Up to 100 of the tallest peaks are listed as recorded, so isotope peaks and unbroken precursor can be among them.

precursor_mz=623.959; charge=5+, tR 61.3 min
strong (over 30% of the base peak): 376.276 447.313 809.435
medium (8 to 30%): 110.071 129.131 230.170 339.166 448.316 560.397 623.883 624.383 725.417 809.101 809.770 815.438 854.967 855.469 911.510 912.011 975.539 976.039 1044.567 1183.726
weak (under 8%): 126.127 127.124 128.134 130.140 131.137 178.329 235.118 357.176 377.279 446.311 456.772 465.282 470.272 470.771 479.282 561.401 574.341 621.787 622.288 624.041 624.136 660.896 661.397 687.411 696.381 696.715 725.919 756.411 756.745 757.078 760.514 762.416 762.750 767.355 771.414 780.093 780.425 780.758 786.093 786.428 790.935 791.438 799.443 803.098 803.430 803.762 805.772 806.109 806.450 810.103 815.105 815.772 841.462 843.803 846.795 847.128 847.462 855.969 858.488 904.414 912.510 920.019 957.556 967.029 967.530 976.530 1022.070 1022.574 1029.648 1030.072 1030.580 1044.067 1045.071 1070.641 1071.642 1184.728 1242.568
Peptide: LTK[TMT6plex]DGNVLLHEMQIQHPTASLIAK[TMT6plex]
Assignment confidence: near certain, 99%
Mods: a TMT 6/10/11-plex tag on K3 and a TMT 6/10/11-plex tag on K24; Chemical formula: C133[13C]8H237N35[15N]2O39S; Monoisotopic mass: 3114.7629 Da; Cleavages seen: 17 of 23; Protein match: T-complex protein 1 subunit zeta (CCT6A, P40227); Protein's organism: Homo sapiens; Precursor neutral mass: 3114.759 Da
Identified fragments:
- y1, 376.28
- y2, 447.31
- y3, 560.40
- y5, 760.51
- y8, 1029.65
- y15^2+, 967.03
- b6, 858.49
- b7, 957.56
- b7^2+, 479.28
- b8, 1070.64
- b9, 1183.73
- b10^2+, 660.90
- b11^2+, 725.42
- b12^2+, 790.94
- b13^2+, 854.97
- b14^2+, 911.51
- b15^2+, 975.54
- b16^2+, 1044.07
- b16^3+, 696.38
- b18^3+, 762.42
- b19^3+, 786.09
- b20^3+, 815.11
- b6-NH3, 841.46
- b7-H2O^2+, 470.27
- b7-NH3^2+, 470.77
- HP internal, 235.12
- PTAS internal, 357.18
- TK[TMT6plex]D internal, 574.34
- H immonium, 110.07
- cleaved tag, 230.17
- reporter, 126.13
- reporter, 127.12
- reporter, 128.13
- reporter, 129.13
- reporter, 130.14
- reporter, 131.14
- y1 13C, 377.28
- y2 13C, 448.32
- y3 13C, 561.40
- b10^2+ 13C, 661.40
- b16^3+ 13C, 696.72
- b11^2+ 13C, 725.92
- b18^3+ 13C, 762.75
- b19^3+ 13C, 786.43
- b12^2+ 13C, 791.44
- b20^3+ 13C, 815.44
- b20^3+ 13C2, 815.77
- b13^2+ 13C, 855.47
- b13^2+ 13C2, 855.97
- b14^2+ 13C, 912.01
- b14^2+ 13C2, 912.51
- y15^2+ 13C, 967.53
- b15^2+ 13C, 976.04
- b16^2+ 13C, 1044.57
- b16^2+ 13C2, 1045.07
- b8 13C, 1071.64
- b9 13C, 1184.73

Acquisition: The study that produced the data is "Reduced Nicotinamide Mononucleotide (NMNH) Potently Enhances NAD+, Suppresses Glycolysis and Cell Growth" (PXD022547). The biological source of the sample is Homo sapiens. Recorded for this sample: material: cultured cells. The protease here was trypsin. Which instrument and fragmentation? Orbitrap Fusion Lumos and HCD.